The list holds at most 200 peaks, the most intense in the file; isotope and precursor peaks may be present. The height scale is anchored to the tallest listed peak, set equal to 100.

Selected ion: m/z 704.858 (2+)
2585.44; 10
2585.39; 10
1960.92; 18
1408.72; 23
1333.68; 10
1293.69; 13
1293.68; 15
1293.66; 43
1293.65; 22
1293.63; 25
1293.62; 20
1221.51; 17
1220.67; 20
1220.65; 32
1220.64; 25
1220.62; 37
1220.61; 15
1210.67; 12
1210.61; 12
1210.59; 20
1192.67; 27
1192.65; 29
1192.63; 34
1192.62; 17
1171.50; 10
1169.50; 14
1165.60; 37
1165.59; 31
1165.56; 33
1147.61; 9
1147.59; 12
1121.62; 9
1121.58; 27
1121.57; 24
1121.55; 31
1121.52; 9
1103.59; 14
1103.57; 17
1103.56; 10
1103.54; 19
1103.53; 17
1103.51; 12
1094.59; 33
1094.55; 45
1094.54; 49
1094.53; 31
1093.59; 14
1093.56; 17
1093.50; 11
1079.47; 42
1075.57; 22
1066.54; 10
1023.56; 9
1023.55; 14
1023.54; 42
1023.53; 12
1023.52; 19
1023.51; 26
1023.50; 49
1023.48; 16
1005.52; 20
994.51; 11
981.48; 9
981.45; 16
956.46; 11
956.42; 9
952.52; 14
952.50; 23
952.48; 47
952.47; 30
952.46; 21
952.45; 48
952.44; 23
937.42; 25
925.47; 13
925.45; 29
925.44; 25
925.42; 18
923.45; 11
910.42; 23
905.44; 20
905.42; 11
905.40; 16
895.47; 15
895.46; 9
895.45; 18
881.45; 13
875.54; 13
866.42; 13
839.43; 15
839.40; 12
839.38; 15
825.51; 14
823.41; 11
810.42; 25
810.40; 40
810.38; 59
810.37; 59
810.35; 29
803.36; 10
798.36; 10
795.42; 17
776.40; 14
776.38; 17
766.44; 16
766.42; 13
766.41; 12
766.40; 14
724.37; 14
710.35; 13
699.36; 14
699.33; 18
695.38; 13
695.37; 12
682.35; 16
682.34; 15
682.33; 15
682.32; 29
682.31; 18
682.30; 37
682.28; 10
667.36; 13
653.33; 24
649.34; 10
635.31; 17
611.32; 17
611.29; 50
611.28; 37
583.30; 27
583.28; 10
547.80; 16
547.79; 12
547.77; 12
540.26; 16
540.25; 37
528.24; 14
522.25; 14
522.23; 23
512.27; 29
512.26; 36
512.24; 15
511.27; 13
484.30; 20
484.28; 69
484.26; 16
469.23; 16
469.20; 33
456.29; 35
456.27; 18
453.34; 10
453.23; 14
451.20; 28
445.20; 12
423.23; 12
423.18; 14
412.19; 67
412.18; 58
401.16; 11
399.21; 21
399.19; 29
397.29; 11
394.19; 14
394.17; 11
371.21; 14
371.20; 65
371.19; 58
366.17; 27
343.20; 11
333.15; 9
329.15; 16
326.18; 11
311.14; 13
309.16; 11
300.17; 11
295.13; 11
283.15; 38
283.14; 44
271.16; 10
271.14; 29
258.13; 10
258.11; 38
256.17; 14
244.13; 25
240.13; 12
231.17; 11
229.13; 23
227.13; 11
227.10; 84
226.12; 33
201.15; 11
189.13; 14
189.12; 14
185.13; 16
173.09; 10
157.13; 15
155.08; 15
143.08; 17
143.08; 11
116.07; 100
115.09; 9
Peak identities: [(116.07, "y1"), (157.13, "a2"), (185.13, "b2"), (226.12, "y2-H2O"), (227.10, "y2-NH3"), (244.13, "y2"), (256.17, "b3"), (343.20, "a4"), (371.20, "b4"), (456.29, "a5"), (484.28, "b5"), (695.37, "b8"), (766.41, "b9"), (810.37, "y10-H2O"), (895.45, "b10"), (925.44, "y11"), (952.47, "b11"), (1005.52, "b12-H2O"), (1023.51, "b12"), (1094.55, "b13"), (1147.59, "b14-H2O"), (1165.59, "b14"), (1293.65, "b15")]
Suggested sequence: LAADLPGGAEGAAAQP, probability 99%
Monoisotopic mass: 1407.6994 Da
Share of listed intensity explained: 18%
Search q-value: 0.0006
Source protein: Solute carrier family 38 member 10 (SLC38A10, Q9HBR0)
Residues: 937-952
Neutral mass: 1407.701 Da
Order not shown by the fragments: L1-A2, P6-G8

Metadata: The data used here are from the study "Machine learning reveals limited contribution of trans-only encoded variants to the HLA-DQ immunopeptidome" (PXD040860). This sample is of Homo sapiens origin. Conditions of this sample: run type: fraction series; strain: IHW09090; material: HLA-homozygous B lymphoblastoid cells; medium: RPMI with 15% fetal bovine serum and sodium pyruvate; extract: HLA-DQ-bound peptides (SPVL3 antibody affinity eluate); fraction: RP-HPLC fraction 19. Peptides analyzed as is, no protease digest. Data acquired on TripleTOF 5600.